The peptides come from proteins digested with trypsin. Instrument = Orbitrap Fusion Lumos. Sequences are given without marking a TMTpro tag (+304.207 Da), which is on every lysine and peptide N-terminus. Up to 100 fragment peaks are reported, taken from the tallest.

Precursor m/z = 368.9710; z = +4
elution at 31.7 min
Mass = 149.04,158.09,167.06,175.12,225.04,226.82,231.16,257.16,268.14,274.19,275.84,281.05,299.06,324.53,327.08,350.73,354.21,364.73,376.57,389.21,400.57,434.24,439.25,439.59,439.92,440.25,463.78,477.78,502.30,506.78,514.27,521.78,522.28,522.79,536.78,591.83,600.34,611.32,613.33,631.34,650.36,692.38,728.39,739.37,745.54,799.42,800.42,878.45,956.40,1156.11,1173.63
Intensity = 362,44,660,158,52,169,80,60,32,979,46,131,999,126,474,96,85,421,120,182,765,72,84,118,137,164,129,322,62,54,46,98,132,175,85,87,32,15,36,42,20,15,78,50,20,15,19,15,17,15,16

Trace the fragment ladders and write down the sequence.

Precursor: m/z 368.9710; charge: 4+; neutral mass: 1471.855 Da.

Stepping through the y ions from the C-terminus, beginning from water plus a proton (19.018):
y1 175.12: +156.10 = R
y2 274.19: +99.07 = V
y3 389.21: +115.02 = D
y4 502.30: +113.09 = L/I
y5 631.34: +129.04 = E
y6 728.39: +97.05 = P
Difference between MH+ and the last y ion: 744.47 = a gap of unknown composition

Sequence with mass gaps: {744.47}PELDVR. L stands for leucine or isoleucine, which have the same mass.

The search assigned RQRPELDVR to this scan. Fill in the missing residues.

(+304.21)-RQR weighs 744.468, for the gap of 744.47.
Whole peptide: calculated 1471.854 Da, measured 1471.855.

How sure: almost certain, 99%
Peak labels: 158.09 = y1-NH3 | 175.12 = y1 | 231.16 = b1 2+ | 257.16 = y2-NH3 | 274.19 = y2 | 324.53 = b5 3+ | 364.73 = b3-NH3 2+ | 389.21 = y3 | 400.57 = b7 3+ | 477.78 = b5-NH3 2+ | 502.30 = y4 | 506.78 = y8 2+ | 591.83 = b7-NH3 2+ | 600.34 = b7 2+ | 613.33 = y5-H2O | 631.34 = y5 | 728.39 = y6